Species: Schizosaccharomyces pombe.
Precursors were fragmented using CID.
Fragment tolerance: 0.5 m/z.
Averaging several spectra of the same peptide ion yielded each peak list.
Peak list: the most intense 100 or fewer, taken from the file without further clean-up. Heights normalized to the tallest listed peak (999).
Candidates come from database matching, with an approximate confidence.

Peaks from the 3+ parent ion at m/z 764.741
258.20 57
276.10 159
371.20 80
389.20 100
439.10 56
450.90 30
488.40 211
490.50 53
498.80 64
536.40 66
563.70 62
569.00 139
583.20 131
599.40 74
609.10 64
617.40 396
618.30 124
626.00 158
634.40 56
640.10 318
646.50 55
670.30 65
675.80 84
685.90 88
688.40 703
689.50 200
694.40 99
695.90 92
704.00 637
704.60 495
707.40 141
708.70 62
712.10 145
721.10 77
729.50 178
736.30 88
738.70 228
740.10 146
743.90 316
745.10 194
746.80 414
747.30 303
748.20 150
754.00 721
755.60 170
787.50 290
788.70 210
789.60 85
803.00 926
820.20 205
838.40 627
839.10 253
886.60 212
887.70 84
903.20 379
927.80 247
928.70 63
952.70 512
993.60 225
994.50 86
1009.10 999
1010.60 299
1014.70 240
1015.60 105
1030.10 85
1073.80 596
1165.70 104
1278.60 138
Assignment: DPILSQTSDHAIQVVAEVLEK 0.99
Elemental formula: C100H166N26O35
Calculated mass: 2291.2009 Da
Protein: Serine/threonine-protein kinase tor2 (tor2, Q9Y7K2)
Organism: Schizosaccharomyces pombe
Ions assigned: 1009.10 b(19)++, 803.00 b(15)++, 688.40 y(6), 704.00 b(13)++, 838.40 b(16)++, 1073.80 b(20)++, 952.70 b(18)++, 617.40 y(5), 903.20 b(17)++, 640.10 b(12)++, 787.50 y(7), 927.80 y(17)++, 1014.70 y(9), 886.60 y(8), 488.40 y(4), 820.20 y(15)++, 689.50 y(6) 13C, 276.10 y(2), 1278.60 b(12), 583.20 b(11)++, 618.30 y(5) 13C, 1015.60 y(9) 13C, 1165.70 b(11), 389.20 y(3), 694.40 y(19)+++, 887.70 y(8) 13C, 371.20 y(3)-H2O, 599.40 y(5)-H2O, 258.20 y(2)-H2O